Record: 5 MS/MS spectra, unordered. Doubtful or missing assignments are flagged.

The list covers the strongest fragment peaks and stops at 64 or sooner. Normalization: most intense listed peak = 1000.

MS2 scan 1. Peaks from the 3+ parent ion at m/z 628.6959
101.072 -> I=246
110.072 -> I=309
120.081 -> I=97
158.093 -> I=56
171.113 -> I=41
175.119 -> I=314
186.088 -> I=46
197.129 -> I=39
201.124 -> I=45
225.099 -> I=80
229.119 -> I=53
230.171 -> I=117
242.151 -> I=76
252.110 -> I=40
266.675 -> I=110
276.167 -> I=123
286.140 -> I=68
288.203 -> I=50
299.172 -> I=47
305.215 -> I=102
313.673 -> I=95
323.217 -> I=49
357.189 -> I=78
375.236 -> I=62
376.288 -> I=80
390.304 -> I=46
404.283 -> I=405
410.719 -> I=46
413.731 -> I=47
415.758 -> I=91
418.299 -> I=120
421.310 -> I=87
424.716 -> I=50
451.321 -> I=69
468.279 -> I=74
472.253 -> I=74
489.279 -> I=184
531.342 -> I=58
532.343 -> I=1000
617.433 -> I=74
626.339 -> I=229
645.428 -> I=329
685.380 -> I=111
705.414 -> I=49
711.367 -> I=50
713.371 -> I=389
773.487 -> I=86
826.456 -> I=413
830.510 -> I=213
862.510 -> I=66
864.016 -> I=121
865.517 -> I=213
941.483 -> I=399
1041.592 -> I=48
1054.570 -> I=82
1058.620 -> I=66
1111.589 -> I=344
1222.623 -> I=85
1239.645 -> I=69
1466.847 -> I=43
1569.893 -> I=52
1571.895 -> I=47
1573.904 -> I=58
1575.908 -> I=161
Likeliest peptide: (+304.21)-VQLQGLDLSHNSLR, probability 99%
Calculated mass: 1883.0549 Da
Mass error: +5.8 ppm
Intensity explained: 75%
Backbone bonds with an ion: 13 of 13
Source protein: Monocyte differentiation antigen CD14 (Cd14, P10810)
Fragment matches:
101.07 Q immonium
110.07 H immonium
158.09 y1-NH3
171.11 int. GL
175.12 y1
186.09 int. QG
201.12 int. LS
225.10 int. SH
229.12 int. LD
242.15 int. QL
252.11 int. HN
286.14 int. GLD
288.20 y2
299.17 int. LQG
305.22 intact tag
313.67 y5++
357.19 y6++
375.24 y3
376.29 a1
404.28 b1
413.73 y7++
472.25 y4-NH3
489.28 y4
532.34 b2
617.43 a3
626.34 y5
645.43 b3
713.37 y6
773.49 b4
826.46 y7
830.51 b5
941.48 y8
1041.59 b7-NH3
1054.57 y9
1058.62 b7
1111.59 y10
1222.62 y11-NH3
1239.65 y11

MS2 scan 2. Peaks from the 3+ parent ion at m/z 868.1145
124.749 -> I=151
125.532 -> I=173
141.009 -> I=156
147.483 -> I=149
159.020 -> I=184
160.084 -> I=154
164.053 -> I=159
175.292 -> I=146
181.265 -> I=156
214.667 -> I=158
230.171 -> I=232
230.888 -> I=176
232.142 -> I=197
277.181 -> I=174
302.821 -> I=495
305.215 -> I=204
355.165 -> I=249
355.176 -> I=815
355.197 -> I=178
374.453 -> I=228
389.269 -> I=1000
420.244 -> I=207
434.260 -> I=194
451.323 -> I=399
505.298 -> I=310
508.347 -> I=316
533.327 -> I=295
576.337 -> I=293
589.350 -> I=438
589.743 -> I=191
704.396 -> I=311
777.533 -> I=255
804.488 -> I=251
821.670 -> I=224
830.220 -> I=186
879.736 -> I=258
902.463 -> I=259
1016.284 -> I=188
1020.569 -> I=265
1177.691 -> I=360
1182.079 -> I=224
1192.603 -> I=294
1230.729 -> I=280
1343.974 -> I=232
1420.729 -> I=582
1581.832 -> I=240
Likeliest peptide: (+304.21)-EAAQM(+15.99)DMVNDGVEDLRGK(+304.21), probability 65% / (+304.21)-EAAQMDM(+15.99)VNDGVEDLRGK(+304.21), probability 25%
Localization is not certain.
Source protein: Glutathione S-transferase P 1 (Gstp1, P19157)
Fragment matches for the leading candidate:
305.22 intact tag
389.27 y4++
434.26 b1
451.32 y1
505.30 b2
508.35 y2
576.34 b3
589.35 y8++
704.40 b4
777.53 y4
902.46 b6-CH4SO
1177.69 y8

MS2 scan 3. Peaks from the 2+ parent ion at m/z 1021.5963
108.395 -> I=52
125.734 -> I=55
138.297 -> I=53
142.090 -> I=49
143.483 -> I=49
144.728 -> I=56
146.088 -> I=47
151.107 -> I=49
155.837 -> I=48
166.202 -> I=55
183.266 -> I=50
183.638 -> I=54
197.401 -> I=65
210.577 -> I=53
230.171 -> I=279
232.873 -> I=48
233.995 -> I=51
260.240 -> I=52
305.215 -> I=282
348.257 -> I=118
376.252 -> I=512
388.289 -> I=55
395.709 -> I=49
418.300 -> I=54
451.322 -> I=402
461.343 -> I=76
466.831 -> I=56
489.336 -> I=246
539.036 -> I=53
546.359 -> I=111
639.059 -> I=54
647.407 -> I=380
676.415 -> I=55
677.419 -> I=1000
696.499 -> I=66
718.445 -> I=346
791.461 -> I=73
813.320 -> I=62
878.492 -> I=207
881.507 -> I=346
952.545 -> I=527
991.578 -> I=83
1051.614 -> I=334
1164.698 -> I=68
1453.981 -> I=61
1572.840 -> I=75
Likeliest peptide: (+304.21)-AIGTAYAVLSNPEK(+304.21), probability 99%
Calculated mass: 2041.1705 Da
Mass error: +3.7 ppm
Intensity explained: 74%
Backbone bonds with an ion: 12 of 13
Source protein: DnaJ homolog subfamily B member 12 (Dnajb12, Q9QYI4)
Fragment matches:
305.22 intact tag
348.26 a1
376.25 b1
451.32 y1
461.34 a2
489.34 b2
546.36 b3
647.41 b4
677.42 y3
718.45 b5
791.46 y4
878.49 y5
881.51 b6
952.55 b7
991.58 y6
1051.61 b8
1164.70 b9

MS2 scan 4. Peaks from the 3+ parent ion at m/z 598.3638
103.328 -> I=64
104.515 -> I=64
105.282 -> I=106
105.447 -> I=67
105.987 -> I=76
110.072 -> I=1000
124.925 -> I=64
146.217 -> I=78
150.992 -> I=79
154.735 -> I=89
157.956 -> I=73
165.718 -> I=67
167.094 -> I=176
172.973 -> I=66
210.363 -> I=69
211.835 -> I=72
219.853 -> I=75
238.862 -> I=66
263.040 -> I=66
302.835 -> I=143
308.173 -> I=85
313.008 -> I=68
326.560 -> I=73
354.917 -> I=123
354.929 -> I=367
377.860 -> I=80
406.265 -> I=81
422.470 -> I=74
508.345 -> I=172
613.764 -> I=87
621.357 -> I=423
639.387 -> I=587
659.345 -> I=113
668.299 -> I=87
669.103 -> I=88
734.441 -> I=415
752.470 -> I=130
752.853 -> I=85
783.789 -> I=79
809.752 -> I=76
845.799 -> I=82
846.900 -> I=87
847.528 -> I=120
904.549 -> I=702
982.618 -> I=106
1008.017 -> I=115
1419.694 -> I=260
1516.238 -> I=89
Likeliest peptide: (+304.21)-TNTLLGHLMGK(+304.21), probability 99%
Calculated mass: 1792.0526 Da
Mass error: +9.4 ppm
Intensity explained: 50%
Backbone bonds with an ion: 8 of 10
Source protein: Laminin subunit alpha-5 (Lama5, Q61001)
Fragment matches:
110.07 H immonium
308.17 int. LGH
406.27 b1
508.35 y2
621.36 b3
639.39 y3
734.44 b4
752.47 y4
847.53 b5
904.55 b6

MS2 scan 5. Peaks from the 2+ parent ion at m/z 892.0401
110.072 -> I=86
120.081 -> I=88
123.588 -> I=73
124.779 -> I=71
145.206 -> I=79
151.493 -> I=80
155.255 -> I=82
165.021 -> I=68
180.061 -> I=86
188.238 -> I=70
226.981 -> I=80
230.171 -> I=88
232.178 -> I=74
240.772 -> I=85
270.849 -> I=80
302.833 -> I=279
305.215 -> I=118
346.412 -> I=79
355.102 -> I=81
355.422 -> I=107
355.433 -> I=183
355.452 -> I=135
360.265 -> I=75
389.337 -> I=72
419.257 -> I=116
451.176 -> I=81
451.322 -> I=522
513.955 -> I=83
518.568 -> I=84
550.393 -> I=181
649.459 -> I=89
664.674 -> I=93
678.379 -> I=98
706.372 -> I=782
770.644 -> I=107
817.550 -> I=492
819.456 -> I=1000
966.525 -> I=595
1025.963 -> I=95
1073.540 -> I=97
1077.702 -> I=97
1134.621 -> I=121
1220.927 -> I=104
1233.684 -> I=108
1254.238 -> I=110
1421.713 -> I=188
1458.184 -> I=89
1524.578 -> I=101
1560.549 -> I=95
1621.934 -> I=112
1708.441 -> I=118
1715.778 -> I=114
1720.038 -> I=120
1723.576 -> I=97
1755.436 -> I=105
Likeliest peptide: (+304.21)-NASELFPAVVK(+304.21), probability 99%
Calculated mass: 1782.0537 Da
Mass error: +6.7 ppm
Intensity explained: 52%
Backbone bonds with an ion: 7 of 10
Source protein: AP-3 complex subunit beta-1 (Ap3b1, Q9Z1T1)
Fragment matches:
120.08 F immonium
305.22 intact tag
419.26 b1
451.32 y1
550.39 y2
649.46 y3
678.38 a4
706.37 b4
817.55 y5
819.46 b5
966.53 b6
1077.70 y7
1134.62 b8
1233.68 b9

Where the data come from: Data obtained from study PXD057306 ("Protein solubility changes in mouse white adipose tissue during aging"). The sample was prepared from Mus musculus. Protease used: trypsin. Mass spectrometer: Q Exactive HF. Fragmentation method: HCD.